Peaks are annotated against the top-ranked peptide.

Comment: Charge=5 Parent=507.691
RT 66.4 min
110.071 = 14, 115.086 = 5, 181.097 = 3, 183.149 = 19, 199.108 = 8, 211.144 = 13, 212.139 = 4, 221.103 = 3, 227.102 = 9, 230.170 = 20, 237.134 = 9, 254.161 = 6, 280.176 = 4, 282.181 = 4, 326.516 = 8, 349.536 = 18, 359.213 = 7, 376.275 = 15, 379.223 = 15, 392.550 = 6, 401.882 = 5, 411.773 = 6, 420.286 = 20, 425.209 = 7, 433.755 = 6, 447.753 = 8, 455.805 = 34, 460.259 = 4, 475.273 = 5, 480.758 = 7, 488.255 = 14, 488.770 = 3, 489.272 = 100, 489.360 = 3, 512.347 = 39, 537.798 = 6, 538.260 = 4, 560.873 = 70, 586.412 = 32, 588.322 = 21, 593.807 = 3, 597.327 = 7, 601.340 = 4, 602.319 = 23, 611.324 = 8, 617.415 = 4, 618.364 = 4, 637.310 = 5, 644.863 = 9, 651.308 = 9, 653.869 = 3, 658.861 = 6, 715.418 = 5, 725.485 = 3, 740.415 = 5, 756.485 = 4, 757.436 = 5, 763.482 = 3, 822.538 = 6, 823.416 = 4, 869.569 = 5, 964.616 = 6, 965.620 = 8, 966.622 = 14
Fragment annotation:
376.275  y1+ +K(+229.16)
489.360  y2+ +L
586.412  y3+ +P
420.286  y5++ +PR
455.805  y6++ +A
512.347  y7++ +L
560.873  y8++ +P
617.415  y9++ +L
359.213  b1+ +(+229.16)-E
488.255  b2+ +E
601.340  b3+ +L
757.436  b4+ +R
379.223  b4++
447.753  b5++ +H
538.260  b6++ +T(+79.97)
651.308  b8++ +PE
725.485  y4-NH3+
822.538  y5-NH3+
411.773  y5-NH3++
740.415  b4-NH3+
489.272  b6-H3PO4++
537.798  b7-H3PO4++
602.319  b8-H3PO4++
658.861  b9-H3PO4++
460.259  a2+
183.149  int. LP-CO
199.108  int. PE-CO
211.144  int. LP
227.102  int. PE
254.161  int. PR
282.181  int. PLA
110.071  immonium H
230.170  tag ion
Match: (+229.16)-EELRHT(+79.97)PELPLAPRPLK(+229.16), probability 99%
Modifications: a TMT 6/10/11-plex tag on the N-terminus, phosphorylation on T6 and a TMT 6/10/11-plex tag on K17; Molecular formula: C106[13C]8H191N28[15N]2O32P; Monoisotopic mass: 2533.4187 Da; Intensity explained: 73%; Backbone bonds with an ion: 14 of 16; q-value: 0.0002; Taxon: Homo sapiens; Neutral mass: 2533.419 Da; Order not fixed by the main ion series: P7-E8, P13-R14

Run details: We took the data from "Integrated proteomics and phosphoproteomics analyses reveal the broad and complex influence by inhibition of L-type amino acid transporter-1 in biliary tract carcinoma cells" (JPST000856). Organism of origin: Homo sapiens. Sample details: strain: HuCCT1; material: biliary tract cancer cells; extract: IMAC phosphopeptide enrichment. Digest: trypsin. Which instrument? Q Exactive.